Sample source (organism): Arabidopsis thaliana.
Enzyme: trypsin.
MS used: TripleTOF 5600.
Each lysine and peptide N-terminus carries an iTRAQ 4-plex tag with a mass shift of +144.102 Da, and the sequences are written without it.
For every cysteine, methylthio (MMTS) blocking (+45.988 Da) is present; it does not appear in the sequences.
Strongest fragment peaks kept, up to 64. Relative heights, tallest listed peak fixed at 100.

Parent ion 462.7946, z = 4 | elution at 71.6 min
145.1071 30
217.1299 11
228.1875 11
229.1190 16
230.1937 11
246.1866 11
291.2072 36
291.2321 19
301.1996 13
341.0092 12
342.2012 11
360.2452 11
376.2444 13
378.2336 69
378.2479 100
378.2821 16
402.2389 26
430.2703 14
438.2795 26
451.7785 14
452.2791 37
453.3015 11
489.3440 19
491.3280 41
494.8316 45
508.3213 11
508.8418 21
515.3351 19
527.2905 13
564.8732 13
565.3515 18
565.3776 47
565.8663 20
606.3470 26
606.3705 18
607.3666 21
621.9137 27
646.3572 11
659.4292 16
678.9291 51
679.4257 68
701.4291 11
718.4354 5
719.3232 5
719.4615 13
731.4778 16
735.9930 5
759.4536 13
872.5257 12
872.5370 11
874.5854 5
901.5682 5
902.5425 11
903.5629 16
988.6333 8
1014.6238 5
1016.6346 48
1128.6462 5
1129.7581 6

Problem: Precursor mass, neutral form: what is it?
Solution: Applying (m/z − 1.00728) × 4 yields 1847.149 Da.

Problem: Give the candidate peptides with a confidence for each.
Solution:
1) IEKPFILLDLSK 99%

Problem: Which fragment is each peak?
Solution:
  378.2479 y(2)
  679.4257 b(9)^2+
  1016.6346 b(6)
  491.3280 y(3)
  452.2791 b(5)^2+
  621.9137 b(8)^2+
  606.3470 y(4)
  659.4292 b(3)
  731.4778 y(10)^2+
  903.5629 b(5)
  342.2012 internal-LLD
  701.4291 y(5)-18

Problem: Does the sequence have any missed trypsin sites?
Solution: There are none.

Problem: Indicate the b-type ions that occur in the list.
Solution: b3, b5, b6, b8 and b9.

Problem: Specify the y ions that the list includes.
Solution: y2, y3, y4 and y10.

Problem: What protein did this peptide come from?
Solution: Berberine bridge enzyme-like 24 (At5g44380, Q9FKV0), residues 131 to 142 (shared; other genes: 3).